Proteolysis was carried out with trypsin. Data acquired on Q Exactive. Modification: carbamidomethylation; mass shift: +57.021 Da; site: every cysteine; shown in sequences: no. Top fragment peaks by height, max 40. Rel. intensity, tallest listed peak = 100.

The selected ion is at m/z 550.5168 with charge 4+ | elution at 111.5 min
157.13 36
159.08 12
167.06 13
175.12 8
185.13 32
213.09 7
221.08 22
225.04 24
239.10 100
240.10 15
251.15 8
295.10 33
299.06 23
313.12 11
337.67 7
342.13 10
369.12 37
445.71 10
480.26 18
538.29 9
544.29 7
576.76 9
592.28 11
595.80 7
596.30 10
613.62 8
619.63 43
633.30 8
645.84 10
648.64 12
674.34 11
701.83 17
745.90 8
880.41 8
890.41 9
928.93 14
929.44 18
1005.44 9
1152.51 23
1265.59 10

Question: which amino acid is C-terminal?
R = arginine.

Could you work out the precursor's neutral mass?
First m/z − 1.00728, then × 4: 2198.038 Da.

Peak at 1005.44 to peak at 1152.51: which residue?
The peaks are 147.07 apart, matching phenylalanine (F) with residue mass 147.07.

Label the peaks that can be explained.
y1 +R at 175.12, y4 +SFA at 480.26, y6 +GH at 674.34, y6++ at 337.67, y8 +SE at 890.41, y8++ at 445.71, y9 +D at 1005.44, y10 +F at 1152.51, y10++ at 576.76, y11 +I at 1265.59, y11++ at 633.30, y12++ +H at 701.83, y15++ +DEL at 880.41, y16++ +P at 928.93, y16+++ at 619.63, y17+++ +S at 648.64, b2 +LA at 185.13, a2 at 157.13, int AS at 159.08, int PD at 213.09, int LH at 251.15, int PDE at 342.13, y16++ isotope at 929.44

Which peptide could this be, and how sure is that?
LAASPDELHIFDSEGHSFAR
Confidence: 0.99

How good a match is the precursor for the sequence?
Calc. m/z 550.5171, error -0.5 ppm.

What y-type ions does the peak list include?
y1, y4, y6, y8, y9, y10, y11, y12, y15, y16 and y17.

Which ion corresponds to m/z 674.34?
m/z 674.34 is assigned as y6, that is, the last 6 residues (GHSFAR), charge 1+.

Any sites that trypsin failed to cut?
Zero missed sites.